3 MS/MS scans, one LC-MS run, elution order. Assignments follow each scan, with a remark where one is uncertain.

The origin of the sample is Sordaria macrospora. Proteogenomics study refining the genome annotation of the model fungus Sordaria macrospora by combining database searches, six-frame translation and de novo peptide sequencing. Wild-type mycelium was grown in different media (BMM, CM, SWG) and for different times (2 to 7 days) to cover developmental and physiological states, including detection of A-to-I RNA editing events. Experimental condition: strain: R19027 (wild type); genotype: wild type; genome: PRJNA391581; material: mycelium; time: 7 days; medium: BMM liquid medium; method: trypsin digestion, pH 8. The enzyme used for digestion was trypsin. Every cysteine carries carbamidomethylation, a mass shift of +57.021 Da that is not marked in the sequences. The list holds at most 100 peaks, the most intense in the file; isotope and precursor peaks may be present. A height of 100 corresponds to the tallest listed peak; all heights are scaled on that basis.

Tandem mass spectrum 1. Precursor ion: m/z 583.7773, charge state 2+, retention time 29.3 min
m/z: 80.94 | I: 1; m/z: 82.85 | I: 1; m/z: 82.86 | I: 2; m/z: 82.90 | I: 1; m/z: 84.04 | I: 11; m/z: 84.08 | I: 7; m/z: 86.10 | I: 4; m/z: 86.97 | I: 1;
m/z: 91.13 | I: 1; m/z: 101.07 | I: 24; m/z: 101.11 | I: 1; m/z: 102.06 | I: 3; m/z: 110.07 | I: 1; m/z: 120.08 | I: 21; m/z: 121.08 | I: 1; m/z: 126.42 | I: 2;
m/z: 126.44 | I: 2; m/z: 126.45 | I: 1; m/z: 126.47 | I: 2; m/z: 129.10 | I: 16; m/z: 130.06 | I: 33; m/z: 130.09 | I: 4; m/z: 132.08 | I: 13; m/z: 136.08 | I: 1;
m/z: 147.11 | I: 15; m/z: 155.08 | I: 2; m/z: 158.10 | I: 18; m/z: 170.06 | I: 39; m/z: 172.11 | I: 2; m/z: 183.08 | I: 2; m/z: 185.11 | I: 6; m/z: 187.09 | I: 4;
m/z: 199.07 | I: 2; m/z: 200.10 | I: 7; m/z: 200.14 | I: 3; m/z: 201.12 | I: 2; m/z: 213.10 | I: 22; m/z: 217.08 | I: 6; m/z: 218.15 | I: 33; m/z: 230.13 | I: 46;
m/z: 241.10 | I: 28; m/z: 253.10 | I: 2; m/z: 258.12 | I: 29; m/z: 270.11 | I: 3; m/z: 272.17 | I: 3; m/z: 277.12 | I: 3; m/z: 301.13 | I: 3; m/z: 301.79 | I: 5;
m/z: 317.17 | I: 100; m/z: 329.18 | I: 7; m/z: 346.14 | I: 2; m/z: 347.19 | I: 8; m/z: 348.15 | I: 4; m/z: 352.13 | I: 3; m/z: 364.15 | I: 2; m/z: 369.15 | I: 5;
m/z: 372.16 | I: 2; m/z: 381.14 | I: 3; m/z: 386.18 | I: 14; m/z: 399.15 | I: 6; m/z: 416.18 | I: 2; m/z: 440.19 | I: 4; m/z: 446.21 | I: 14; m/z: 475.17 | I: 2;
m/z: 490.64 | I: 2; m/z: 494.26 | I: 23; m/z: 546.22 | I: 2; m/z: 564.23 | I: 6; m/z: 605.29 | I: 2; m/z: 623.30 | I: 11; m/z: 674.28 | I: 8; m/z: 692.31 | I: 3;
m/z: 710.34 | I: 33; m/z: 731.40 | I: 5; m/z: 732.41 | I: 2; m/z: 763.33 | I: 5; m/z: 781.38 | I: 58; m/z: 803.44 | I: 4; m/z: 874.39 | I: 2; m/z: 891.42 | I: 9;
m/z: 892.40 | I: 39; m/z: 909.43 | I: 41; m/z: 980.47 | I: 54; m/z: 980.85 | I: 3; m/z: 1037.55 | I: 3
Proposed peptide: not identified

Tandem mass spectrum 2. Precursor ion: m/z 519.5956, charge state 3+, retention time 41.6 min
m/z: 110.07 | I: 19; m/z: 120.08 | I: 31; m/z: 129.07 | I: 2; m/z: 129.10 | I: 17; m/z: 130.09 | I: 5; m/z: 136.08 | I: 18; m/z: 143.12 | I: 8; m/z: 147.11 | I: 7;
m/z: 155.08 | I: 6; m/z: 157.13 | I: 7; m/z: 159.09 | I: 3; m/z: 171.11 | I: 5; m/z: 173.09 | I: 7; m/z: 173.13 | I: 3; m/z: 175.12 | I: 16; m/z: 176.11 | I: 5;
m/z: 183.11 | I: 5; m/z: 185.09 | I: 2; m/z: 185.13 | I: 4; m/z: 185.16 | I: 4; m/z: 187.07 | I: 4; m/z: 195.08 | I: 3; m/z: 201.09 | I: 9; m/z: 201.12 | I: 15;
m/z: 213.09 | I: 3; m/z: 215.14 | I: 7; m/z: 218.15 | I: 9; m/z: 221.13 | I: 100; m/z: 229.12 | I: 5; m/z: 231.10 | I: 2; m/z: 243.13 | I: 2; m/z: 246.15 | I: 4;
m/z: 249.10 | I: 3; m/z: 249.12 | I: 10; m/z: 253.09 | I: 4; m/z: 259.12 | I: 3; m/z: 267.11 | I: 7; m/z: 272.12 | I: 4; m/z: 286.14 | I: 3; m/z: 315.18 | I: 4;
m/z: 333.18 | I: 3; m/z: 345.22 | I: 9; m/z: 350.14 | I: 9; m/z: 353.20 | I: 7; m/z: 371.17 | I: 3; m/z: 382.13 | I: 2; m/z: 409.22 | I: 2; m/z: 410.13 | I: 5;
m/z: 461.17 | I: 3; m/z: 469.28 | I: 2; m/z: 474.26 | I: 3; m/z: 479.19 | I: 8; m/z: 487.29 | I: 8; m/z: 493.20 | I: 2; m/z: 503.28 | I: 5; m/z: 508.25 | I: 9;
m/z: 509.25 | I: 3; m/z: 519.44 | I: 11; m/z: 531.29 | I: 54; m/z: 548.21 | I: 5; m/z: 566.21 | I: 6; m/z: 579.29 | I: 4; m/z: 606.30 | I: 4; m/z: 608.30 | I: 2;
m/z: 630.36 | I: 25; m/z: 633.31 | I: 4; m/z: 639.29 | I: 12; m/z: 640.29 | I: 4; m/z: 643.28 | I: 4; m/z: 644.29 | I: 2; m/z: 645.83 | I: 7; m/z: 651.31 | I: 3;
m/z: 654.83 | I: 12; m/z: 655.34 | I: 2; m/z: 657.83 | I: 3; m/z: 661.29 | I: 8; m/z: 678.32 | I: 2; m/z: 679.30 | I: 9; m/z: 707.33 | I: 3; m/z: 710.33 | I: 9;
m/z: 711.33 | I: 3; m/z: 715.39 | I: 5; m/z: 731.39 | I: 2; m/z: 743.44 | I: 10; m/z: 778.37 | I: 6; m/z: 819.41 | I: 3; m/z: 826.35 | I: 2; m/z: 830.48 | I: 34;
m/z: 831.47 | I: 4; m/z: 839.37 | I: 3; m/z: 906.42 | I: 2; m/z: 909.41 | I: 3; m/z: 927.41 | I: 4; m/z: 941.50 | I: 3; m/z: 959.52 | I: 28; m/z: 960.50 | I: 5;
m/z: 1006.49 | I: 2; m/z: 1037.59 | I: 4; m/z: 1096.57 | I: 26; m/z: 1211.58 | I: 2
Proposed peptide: no peptide assigned

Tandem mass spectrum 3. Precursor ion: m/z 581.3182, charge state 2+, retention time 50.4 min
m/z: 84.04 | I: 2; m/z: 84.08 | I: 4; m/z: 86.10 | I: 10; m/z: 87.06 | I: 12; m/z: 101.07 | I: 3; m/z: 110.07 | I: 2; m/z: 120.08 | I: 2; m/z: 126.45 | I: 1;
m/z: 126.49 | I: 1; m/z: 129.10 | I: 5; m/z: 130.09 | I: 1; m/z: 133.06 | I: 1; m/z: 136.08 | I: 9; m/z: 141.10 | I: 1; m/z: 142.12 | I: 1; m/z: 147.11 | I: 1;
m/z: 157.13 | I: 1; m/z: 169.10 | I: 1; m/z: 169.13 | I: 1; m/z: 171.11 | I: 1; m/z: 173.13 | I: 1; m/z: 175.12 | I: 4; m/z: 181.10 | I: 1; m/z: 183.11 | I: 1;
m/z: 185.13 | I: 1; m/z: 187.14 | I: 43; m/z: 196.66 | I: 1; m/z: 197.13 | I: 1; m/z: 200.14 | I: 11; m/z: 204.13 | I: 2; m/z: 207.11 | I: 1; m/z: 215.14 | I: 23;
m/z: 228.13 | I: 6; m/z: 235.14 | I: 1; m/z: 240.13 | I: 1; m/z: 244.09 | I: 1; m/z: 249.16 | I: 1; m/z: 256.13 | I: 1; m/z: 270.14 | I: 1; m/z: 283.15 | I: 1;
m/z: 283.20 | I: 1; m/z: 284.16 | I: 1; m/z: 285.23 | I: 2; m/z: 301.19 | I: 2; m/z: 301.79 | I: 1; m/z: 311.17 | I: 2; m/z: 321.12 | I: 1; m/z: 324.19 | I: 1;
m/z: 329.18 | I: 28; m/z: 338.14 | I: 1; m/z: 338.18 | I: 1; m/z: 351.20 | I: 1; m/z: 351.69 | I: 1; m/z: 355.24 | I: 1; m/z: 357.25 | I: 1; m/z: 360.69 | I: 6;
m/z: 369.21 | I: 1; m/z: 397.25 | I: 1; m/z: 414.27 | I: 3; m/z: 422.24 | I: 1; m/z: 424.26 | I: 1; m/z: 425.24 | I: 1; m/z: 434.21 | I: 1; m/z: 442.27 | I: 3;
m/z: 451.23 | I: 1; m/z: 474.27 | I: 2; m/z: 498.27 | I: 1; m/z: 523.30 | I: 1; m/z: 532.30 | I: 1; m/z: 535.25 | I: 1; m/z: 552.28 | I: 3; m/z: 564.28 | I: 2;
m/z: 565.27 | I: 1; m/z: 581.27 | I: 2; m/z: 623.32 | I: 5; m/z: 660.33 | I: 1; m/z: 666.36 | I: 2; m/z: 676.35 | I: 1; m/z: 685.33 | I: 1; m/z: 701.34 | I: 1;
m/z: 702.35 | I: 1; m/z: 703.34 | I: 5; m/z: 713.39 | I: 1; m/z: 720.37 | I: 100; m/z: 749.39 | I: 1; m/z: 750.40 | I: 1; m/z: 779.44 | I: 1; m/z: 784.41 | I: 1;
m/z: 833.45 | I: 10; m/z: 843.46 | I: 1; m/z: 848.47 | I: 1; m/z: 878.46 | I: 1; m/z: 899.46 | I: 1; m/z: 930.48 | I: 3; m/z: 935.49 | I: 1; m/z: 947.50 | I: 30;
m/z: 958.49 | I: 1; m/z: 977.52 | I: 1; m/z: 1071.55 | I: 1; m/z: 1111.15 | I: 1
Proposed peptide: QVTIMEALTR
Probability correct: 50%
Interpreted peaks: 720.37 (y6), 187.14 (internal-TI-CO), 329.18 (b3), 215.14 (internal-TI), 200.14 (a2), 86.10 (imm. L/I), 833.45 (y7), 228.13 (b2), 360.69 (y6++), 703.34 (y6-NH3), 175.12 (y1), 442.27 (b4), 101.07 (a1), 414.27 (a4), 311.17 (b3-H2O), 84.04 (imm. E-H2O), 301.19 (a3), 702.35 (b6), 197.13 (internal-TI-H2O), 185.13 (internal-AL), 424.26 (b4-H2O), 351.69 (y6-H2O++), 425.24 (b4-NH3), 157.13 (internal-AL-CO), 685.33 (b6-NH3)